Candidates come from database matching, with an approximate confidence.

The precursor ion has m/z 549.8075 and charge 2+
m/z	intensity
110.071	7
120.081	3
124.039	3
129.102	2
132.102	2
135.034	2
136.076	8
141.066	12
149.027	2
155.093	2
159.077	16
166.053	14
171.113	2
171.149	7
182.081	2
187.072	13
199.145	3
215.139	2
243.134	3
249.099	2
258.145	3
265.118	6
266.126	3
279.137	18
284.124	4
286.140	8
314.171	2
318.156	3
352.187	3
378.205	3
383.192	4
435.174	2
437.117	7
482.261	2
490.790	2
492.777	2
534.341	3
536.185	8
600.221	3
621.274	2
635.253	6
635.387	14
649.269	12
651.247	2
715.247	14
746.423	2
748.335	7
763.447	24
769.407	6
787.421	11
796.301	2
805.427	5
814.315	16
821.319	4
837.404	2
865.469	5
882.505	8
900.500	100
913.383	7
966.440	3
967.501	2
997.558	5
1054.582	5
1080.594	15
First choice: TPHQTFVRL (near certain)
PTMs: none; Chemical formula: C50H79N15O13; Calculated mass: 1097.5982 Da; Error: +2.1 ppm; Species: Homo sapiens; Precursor neutral mass: 1097.600 Da
Fragment annotation: {"y1": 132.102, "y4": 534.341, "y5": 635.387, "y6": 763.447, "y7": 900.500, "y8": 997.558, "y6-17": 746.423, "b3-18": 318.156, "a2": 171.113, "immonium H": 110.071, "immonium F": 120.081}

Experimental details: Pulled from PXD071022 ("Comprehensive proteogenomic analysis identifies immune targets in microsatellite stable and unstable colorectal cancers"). The sample was prepared from Homo sapiens. Sample conditions: material: primary tumor tissue (colon); clinical group: colorectal adenocarcinoma; extract: HLA class I peptides (W6/32 immunoprecipitation). No digest: the peptides were measured without adding a protease. Acquisition was done on Orbitrap Ascend.